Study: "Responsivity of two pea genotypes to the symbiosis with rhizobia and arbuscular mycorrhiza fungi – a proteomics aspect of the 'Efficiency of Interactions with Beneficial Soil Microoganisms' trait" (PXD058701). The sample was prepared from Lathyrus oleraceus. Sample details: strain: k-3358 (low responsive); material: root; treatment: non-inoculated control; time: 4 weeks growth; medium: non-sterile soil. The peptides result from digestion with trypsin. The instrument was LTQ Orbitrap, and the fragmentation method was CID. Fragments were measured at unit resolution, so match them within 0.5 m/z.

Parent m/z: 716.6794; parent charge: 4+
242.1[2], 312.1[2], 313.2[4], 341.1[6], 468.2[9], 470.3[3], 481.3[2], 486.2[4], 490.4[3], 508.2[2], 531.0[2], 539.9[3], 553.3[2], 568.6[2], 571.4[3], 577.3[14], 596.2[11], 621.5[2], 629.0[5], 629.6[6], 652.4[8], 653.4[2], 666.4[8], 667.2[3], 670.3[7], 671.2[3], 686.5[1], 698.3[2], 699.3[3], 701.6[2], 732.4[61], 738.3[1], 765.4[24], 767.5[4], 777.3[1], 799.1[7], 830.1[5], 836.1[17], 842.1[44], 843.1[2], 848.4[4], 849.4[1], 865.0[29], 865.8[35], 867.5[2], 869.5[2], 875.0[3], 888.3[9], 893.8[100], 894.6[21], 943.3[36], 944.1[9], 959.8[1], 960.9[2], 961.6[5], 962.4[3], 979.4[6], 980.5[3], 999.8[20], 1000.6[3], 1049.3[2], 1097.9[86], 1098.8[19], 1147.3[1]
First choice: ALGVETVPVLVGPVSYLLLSKPAKGVEK
Assignment confidence: 0.90
Modified residues: none
Calculated mass: 2862.6834 Da
Error: +1.8 ppm
Explained intensity: 70%
Precursor neutral mass: 2862.688 Da
Order taken from the database: A1-G3, P13-V14, S15-L19, S20-K28
Ion assignments:
| m/z | ion |
|---|---|
| 242.1 | b3+ |
| 341.1 | b4+ |
| 470.3 | b5+ |
| 553.3 | b6-H2O+ |
| 577.3 | y16+++ |
| 596.2 | y17+++ |
| 666.4 | b14++ |
| 670.3 | b7+ |
| 671.2 | b7+ isotope |
| 732.4 | y21+++ |
| 765.4 | y22+++ |
| 836.1 | y24-H2O+++ or y24-NH3+++ |
| 842.1 | y24+++ |
| 865.0 | y16++ |
| 893.8 | y17++ or y26+++ |
| 943.3 | y9+ or y18++ |
| 960.9 | b19++ |
| 979.4 | b10+ |
| 980.5 | b10+ isotope |
| 999.8 | y19++ |
| 1049.3 | y20++ |
| 1097.9 | y21++ |